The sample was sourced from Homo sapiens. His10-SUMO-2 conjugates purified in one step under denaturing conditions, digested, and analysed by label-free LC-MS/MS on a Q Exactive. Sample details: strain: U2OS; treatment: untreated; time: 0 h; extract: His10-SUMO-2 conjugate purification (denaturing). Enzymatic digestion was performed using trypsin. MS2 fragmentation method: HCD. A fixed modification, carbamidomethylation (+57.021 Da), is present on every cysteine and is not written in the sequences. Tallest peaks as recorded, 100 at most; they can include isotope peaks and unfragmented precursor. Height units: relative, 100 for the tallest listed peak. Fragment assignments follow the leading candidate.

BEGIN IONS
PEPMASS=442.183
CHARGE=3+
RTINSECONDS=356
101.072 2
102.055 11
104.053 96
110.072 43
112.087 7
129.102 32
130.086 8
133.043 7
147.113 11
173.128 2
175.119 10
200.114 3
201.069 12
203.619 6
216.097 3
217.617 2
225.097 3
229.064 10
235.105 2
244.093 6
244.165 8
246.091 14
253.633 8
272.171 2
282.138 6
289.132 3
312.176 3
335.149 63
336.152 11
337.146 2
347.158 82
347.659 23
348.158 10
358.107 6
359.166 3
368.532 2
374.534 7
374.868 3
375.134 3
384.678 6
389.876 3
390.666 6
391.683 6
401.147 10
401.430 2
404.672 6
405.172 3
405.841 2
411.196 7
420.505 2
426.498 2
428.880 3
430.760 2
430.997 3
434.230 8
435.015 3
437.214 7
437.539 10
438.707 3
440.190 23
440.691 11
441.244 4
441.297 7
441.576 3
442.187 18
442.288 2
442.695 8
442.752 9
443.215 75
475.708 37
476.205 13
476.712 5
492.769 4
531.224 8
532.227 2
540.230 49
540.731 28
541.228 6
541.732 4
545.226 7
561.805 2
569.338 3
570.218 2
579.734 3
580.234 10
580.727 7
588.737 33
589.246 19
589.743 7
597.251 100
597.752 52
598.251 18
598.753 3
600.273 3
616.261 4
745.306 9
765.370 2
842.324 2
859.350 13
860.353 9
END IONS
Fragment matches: y1 = 175.12; y2 = 335.15; y5++ = 347.16; y6++ = 404.67; y7++ = 440.19; y8++ = 475.71; y9++ = 540.23; y10++ = 597.25; b2 = 246.09; b3 = 375.13; y9-H2O++ = 531.22; y10-NH3++ = 588.74; b2-NH3 = 229.06; b3-NH3 = 358.11; internal NE-CO = 216.10; internal NE = 244.09; internal DSR = 359.17; E immonium = 102.06; M immonium = 104.05; R-NH3 immonium = 112.09; C(cam) immonium = 133.04; y2 iso1 = 336.15; y5++ iso1 = 347.66; y5++ iso2 = 348.16; y6++ iso1 = 405.17; y7++ iso1 = 440.69; y8++ iso1 = 476.21; y9++ iso1 = 540.73; y9++ iso2 = 541.23; y9++ iso3 = 541.73; y10++ iso1 = 597.75; y10++ iso2 = 598.25; y10++ iso3 = 598.75
Matches: {"MNEAADSRDCR": "99%"}
Mods: only the fixed ones
Chemical formula: C48H81N19O21S2
Theoretical neutral mass: 1323.5296 Da
Bonds covered: 8 of 10
Source protein: Structure-specific endonuclease subunit SLX4 (SLX4, Q8IY92)
Location: 1458-1468
Organism: Homo sapiens
Measured neutral mass: 1323.527 Da
Residues whose order the peaks leave open: S7-D9